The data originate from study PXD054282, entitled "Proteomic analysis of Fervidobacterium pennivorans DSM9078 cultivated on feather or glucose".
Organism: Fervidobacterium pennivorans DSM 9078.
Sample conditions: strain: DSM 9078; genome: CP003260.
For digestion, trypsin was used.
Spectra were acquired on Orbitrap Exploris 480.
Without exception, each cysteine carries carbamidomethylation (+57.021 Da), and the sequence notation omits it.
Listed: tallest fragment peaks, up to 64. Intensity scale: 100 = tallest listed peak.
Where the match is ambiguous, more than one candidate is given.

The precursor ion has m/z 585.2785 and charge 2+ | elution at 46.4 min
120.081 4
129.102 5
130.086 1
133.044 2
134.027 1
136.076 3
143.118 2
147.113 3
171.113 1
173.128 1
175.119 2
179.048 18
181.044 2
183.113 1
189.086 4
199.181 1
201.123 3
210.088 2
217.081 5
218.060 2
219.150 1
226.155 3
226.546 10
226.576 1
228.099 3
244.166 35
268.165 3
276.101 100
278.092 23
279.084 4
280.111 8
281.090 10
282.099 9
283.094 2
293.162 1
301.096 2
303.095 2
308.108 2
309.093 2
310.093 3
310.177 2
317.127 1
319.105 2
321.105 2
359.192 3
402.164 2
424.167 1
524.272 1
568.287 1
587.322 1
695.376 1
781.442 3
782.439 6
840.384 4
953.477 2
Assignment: SEIGCVVDYK
Confidence: 75%
Competing matches: none
Observed mass: 1168.542 Da
Peak annotations: 129.10 -> y1-H2O, 130.09 -> y1-NH3, 133.04 -> C(cam) immonium, 136.08 -> Y immonium, 147.11 -> y1, 189.09 -> a2, 217.08 -> b2, 310.18 -> y2, 524.27 -> y4, 840.38 -> y7, 953.48 -> y8